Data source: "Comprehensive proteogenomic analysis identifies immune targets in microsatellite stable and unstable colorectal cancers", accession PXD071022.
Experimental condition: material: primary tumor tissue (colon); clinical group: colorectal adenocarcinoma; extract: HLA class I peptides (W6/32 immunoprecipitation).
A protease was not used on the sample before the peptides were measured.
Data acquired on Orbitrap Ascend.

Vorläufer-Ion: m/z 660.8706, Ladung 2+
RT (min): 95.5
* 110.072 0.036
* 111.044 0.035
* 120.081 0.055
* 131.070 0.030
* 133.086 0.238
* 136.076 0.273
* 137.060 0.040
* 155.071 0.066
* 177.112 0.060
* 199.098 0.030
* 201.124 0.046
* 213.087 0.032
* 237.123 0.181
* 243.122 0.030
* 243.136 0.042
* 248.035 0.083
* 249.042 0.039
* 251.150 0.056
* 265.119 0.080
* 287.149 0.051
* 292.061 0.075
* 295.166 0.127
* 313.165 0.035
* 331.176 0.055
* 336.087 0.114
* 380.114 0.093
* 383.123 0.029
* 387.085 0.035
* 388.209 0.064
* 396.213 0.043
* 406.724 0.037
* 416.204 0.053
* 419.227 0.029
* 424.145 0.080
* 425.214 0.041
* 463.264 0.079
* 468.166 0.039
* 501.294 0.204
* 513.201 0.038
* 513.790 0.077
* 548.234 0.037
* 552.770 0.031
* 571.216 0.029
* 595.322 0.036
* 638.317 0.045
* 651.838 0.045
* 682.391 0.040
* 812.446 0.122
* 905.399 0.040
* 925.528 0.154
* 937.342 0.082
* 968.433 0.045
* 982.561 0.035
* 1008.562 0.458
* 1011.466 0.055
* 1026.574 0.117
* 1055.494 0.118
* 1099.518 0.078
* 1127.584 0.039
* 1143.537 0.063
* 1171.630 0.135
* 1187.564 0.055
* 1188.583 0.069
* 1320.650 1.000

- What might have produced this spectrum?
  LHHIPDVITYL
P(correct): 0.99

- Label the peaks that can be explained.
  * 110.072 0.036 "Imm-H"
* 111.044 0.035 "unknown"
* 120.081 0.055 "unknown"
* 131.070 0.030 "unknown"
* 133.086 0.238 "unknown"
* 136.076 0.273 "Imm-Y"
* 137.060 0.040 "unknown"
* 155.071 0.066 "unknown"
* 177.112 0.060 "unknown"
* 199.098 0.030 "unknown"
* 201.124 0.046 "unknown"
* 213.087 0.032 "unknown"
* 237.123 0.181 "unknown"
* 243.122 0.030 "unknown"
* 243.136 0.042 "unknown"
* 248.035 0.083 "unknown"
* 249.042 0.039 "unknown"
* 251.150 0.056 "b2+"
* 265.119 0.080 "unknown"
* 287.149 0.051 "unknown"
* 292.061 0.075 "unknown"
* 295.166 0.127 "y2+"
* 313.165 0.035 "unknown"
* 331.176 0.055 "unknown"
* 336.087 0.114 "unknown"
* 380.114 0.093 "unknown"
* 383.123 0.029 "unknown"
* 387.085 0.035 "unknown"
* 388.209 0.064 "b3+"
* 396.213 0.043 "y3+"
* 406.724 0.037 "b7++"
* 416.204 0.053 "unknown"
* 419.227 0.029 "unknown"
* 424.145 0.080 "unknown"
* 425.214 0.041 "unknown"
* 463.264 0.079 "b8++"
* 468.166 0.039 "unknown"
* 501.294 0.204 "b4+"
* 513.201 0.038 "unknown"
* 513.790 0.077 "b9++"
* 548.234 0.037 "unknown"
* 552.770 0.031 "unknown"
* 571.216 0.029 "unknown"
* 595.322 0.036 "b10++"
* 638.317 0.045 "unknown"
* 651.838 0.045 "unknown"
* 682.391 0.040 "unknown"
* 812.446 0.122 "b7+"
* 905.399 0.040 "unknown"
* 925.528 0.154 "b8+"
* 937.342 0.082 "unknown"
* 968.433 0.045 "unknown"
* 982.561 0.035 "unknown"
* 1008.562 0.458 "b9-H2O+"
* 1011.466 0.055 "unknown"
* 1026.574 0.117 "b9+"
* 1055.494 0.118 "unknown"
* 1099.518 0.078 "unknown"
* 1127.584 0.039 "unknown"
* 1143.537 0.063 "unknown"
* 1171.630 0.135 "b10-H2O+"
* 1187.564 0.055 "unknown"
* 1188.583 0.069 "unknown"
* 1320.650 1.000 "unknown"